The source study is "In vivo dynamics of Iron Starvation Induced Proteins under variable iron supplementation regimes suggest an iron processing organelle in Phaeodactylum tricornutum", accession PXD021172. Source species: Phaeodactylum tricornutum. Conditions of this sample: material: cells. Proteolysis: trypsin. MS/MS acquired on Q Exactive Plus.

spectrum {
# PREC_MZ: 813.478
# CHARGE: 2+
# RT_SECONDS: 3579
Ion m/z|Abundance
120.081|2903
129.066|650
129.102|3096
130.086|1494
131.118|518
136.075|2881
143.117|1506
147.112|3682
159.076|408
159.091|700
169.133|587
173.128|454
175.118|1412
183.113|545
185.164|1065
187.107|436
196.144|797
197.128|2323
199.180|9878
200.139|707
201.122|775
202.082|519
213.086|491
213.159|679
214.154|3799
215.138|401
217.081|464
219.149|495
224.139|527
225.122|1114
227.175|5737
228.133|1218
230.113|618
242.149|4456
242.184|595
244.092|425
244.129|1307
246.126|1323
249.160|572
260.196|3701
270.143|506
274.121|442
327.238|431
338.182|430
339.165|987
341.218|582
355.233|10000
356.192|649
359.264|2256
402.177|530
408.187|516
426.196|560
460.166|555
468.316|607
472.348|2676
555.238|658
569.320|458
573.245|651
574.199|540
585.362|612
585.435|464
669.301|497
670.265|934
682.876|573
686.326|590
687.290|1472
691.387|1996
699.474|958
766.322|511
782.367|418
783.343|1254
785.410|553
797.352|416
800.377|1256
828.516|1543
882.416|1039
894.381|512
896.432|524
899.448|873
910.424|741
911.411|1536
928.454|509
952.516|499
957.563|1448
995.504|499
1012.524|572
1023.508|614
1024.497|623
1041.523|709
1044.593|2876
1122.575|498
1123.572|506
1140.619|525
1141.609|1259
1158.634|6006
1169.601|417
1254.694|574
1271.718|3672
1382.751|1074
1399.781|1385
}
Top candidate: IIQINSEENILVIK (99%)
Mods: none; Formula: C73H128N18O23; Intensity explained: 64%; Source protein: Large ribosomal subunit protein uL3c (rpl3, A0T0H8); Taxon: Phaeodactylum tricornutum; Order not shown by the fragments: none
Fragment annotation: 129.102 (y1-H2O); 130.086 (y1-NH3); 147.112 (y1); 185.164 (internal-LV-CO); 199.180 (a2); 200.139 (internal-IN-CO); 202.082 (internal-NS); 213.159 (internal-LV); 214.154 (internal-IQ-CO); 217.081 (internal-SE); 227.175 (b2); 228.133 (internal-IN); 242.149 (internal-IQ); 242.184 (y2-H2O); 244.092 (internal-EN); 260.196 (y2); 327.238 (a3); 341.218 (internal-NIL); 355.233 (b3); 356.192 (internal-QIN); 359.264 (y3); 460.166 (internal-NSEE); 468.316 (b4); 472.348 (y4); 585.435 (y5); 691.387 (y12-H2O++); 699.474 (y6); 828.516 (y7); 957.563 (y8); 1023.508 (b9-H2O); 1024.497 (b9-NH3); 1041.523 (b9); 1044.593 (y9); 1140.619 (y10-H2O); 1141.609 (y10-NH3); 1158.634 (y10); 1254.694 (y11-NH3); 1271.718 (y11); 1382.751 (y12-NH3); 1399.781 (y12)